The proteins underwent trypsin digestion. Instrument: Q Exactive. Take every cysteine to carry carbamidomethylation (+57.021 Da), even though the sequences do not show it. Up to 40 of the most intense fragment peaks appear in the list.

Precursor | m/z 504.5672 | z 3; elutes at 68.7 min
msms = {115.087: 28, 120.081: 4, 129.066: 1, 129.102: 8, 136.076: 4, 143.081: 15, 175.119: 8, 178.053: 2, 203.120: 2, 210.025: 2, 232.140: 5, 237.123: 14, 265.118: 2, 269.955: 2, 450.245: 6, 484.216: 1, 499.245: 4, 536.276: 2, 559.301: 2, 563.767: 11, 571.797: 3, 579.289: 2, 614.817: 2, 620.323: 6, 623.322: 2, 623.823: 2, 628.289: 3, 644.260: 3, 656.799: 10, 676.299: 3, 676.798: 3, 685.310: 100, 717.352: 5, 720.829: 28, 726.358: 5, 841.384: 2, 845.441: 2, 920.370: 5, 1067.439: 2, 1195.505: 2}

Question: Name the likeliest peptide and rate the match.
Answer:
#1 AAGGEERDFEFQR (0.99)

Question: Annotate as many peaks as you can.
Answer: y1 = 175.119, y3 = 450.245, y4 = 579.289, y5 = 726.358, y6 = 841.384, y7^2 = 499.245, y8^2 = 563.767, y9^2 = 628.289, y10^2 = 656.799, y11^2 = 685.310, y12^2 = 720.829, b2 = 143.081, y11-H2O^2 = 676.299, y11-NH3^2 = 676.798, a2 = 115.087, int. AG = 129.066, imm. F = 120.081

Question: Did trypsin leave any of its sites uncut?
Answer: Yes, 1: after R7.

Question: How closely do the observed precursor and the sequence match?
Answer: theoretical_mz=504.5673; error=-0.2 ppm.